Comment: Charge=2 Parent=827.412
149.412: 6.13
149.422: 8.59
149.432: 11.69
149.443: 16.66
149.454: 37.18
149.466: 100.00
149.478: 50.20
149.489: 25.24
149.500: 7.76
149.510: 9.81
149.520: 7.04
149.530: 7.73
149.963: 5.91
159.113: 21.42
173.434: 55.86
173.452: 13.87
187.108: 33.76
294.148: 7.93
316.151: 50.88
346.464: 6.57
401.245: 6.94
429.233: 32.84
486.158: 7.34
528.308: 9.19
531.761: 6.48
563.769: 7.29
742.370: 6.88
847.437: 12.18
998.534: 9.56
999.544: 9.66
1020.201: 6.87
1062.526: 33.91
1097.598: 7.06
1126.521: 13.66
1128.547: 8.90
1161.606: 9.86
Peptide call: SVELVSQGKADM(ox)VM(ox)K, probability 90%
Elemental formula: C68H120N18O25S2
Calculated monoisotopic mass: 1652.8113 Da
Explained intensity: 35%
Cleavages seen: 6 of 14
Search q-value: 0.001
Species: Clostridioides difficile
Measured neutral mass: 1652.809 Da
Labelled peaks: a(2) at 159.11; b(2) at 187.11; y(2) at 294.15; b(3) at 316.15; b(4) at 429.23; b(5) at 528.31; y(10)(2+) at 563.77; y(8)-64 at 847.44; b(10) at 999.54; y(10)-64 at 1062.53; y(10) at 1126.52

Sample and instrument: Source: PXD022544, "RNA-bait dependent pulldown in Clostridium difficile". The biological source of the sample is Clostridioides difficile 630. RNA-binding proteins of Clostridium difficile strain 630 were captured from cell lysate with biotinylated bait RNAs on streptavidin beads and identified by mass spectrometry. Conditions of this sample: strain: 630; material: cell lysate; extract: RNA-bait pull-down eluate (streptavidin beads). Proteins were subjected to digestion with trypsin. The measurements used Orbitrap Fusion as the mass spectrometer and HCD for fragmentation.